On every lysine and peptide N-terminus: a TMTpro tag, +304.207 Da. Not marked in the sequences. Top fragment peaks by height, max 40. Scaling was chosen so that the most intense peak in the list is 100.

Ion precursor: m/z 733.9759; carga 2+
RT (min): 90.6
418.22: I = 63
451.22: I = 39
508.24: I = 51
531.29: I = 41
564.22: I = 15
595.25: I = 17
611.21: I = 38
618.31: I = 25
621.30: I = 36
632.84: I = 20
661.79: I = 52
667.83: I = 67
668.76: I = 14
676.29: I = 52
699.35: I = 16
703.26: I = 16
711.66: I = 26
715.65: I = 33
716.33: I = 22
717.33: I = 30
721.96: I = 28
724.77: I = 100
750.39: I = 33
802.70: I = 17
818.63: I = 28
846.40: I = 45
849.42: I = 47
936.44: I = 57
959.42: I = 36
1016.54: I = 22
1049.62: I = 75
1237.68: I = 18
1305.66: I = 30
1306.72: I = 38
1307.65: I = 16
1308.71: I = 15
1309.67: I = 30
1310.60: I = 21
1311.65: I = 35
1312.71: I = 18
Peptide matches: {"ILSVELGK": "near certain"}
Modifications: only the fixed ones | Molecular formula: C55[13C]14H121N11[15N]4O18 | Calculated monoisotopic mass: 1465.9365 Da | Backbone bonds with an ion: 7 of 7 | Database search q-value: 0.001 | Precursor neutral mass: 1465.937 Da
Assigned peaks:
724.77	prec-H2O(2+)
1049.62	y7
418.22	b1
936.44	y6
508.24	y2
849.42	y5
846.40	b5
531.29	b2
451.22	y1
621.30	y3
959.42	b6
750.39	y4
717.33	b4
618.31	b3
1016.54	b7
699.35	b4-H2O

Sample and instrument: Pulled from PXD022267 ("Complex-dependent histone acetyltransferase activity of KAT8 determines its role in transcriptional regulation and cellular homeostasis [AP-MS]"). The sample under study is from Homo sapiens. Sample details: strain: THP-1; material: cells, anti-FLAG immunoprecipitate; treatment: anti-FLAG pull-down; mixed bait: parental, FLAG-KANSL2, FLAG-KANSL3, FLAG-KAT8. Protein digestion was performed with trypsin. Precursors were fragmented using CID; instrument: Orbitrap Fusion Lumos. Expect fragment mass errors of up to 0.5 m/z.